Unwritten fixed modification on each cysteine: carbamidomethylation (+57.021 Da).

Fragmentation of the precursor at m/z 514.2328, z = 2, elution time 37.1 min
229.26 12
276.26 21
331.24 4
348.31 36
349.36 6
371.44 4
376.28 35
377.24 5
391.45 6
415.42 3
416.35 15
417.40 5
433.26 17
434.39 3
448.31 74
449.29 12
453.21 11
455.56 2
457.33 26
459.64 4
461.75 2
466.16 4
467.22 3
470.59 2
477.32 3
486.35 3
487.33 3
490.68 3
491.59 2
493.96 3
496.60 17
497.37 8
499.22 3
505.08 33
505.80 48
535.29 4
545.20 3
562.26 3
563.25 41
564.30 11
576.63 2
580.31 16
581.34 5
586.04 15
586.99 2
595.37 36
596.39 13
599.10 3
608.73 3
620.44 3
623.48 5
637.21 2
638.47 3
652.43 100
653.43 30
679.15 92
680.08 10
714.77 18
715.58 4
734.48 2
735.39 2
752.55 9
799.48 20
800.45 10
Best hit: GGNFGFGDSR(+14.02) - 0.99
PTMs: methylation on R10
Calculated mass: 1026.4519 Da
Share of listed intensity explained: 52%
Bonds covered: 6 of 9
Protein match: Heterogeneous nuclear ribonucleoproteins A2/B1 (HNRNPA2B1, P22626)
Location: 204-213
Taxon: Homo sapiens
Order not shown by the fragments: G7-D8, S9-R10
Ions assigned:
ion	m/z
y2	276.26
y4	448.31
y5	595.37
y6	652.43
y7	799.48
y8++	457.33
b3	229.26
b4	376.28
b5	433.26
b6	580.31
b6-H2O	562.26
b8-NH3	735.39
p-H2O++	505.08
b4 13C	377.24
b5 13C	434.39
y4 13C	449.29
b6 13C	581.34
y5 13C	596.39
y6 13C	653.43
y7 13C	800.45

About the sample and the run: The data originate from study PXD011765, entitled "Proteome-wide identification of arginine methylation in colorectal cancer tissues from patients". Sample: Homo sapiens. Conditions of this sample: material: colon tumour tissue, pooled from 10 patients; clinical group: colorectal cancer stage II and III. Protease for the digest: trypsin. Instrument: LTQ Orbitrap Velos, CID. Fragment tolerance: 0.5 m/z.